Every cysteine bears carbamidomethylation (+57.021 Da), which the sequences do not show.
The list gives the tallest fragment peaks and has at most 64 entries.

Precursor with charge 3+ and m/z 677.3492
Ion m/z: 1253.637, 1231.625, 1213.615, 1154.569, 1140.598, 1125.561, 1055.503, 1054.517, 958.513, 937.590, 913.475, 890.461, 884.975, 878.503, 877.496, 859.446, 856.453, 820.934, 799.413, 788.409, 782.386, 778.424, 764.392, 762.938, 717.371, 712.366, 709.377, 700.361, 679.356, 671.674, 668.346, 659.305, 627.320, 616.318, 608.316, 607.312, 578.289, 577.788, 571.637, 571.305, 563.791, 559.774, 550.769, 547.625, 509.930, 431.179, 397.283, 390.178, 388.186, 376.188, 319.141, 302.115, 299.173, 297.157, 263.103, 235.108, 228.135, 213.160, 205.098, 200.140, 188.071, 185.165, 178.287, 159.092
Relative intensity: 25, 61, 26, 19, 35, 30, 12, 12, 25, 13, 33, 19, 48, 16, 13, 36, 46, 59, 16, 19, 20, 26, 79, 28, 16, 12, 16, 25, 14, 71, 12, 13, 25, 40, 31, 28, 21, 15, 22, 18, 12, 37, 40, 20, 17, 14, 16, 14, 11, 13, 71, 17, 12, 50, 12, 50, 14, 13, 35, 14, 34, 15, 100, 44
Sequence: NHLSHWLETLPAQIANW
Certainty: 0.98
Chemical formula: C94H136N26O25
Calculated monoisotopic mass: 2029.0170 Da
Cleavages seen: 8 of 16
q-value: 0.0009
Protein: tRNA U34 carboxymethyltransferase (cmoB, Q8XCH5)
Protein's organism: Escherichia coli
Precursor neutral mass: 2029.026 Da
Specificity: one end was not made by the enzyme
Order not fixed by the main ion series: N1-W6, L7-T9, P11-A12
Assignments: 159.092 = W immonium | 205.098 = y1 | 297.157 = int(PAQ) | 299.173 = int(IAN) | 302.115 = y2-NH3 | 319.141 = y2 | 388.186 = b6²⁺ | 390.178 = y3 | 550.769 = b9-H2O²⁺ | 559.774 = b9²⁺ | 607.312 = b10-H2O²⁺ | 616.318 = b10²⁺ | 671.674 = p-NH3³⁺ | 700.361 = b12²⁺ | 764.392 = b13²⁺ | 782.386 = y7-NH3 | 799.413 = y7 | 820.934 = b14²⁺ | 856.453 = b15²⁺ | 913.475 = b16²⁺ | 1125.561 = y10-NH3 | 1213.615 = b10-H2O | 1231.625 = b10

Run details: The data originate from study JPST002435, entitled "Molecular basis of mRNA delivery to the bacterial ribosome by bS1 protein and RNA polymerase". The analysed material came from Escherichia coli. Experimental condition: fraction: peptide SEC fraction 10. Digestion of the proteins employed trypsin. Fragment spectra were generated by HCD and measured on Orbitrap Fusion Lumos.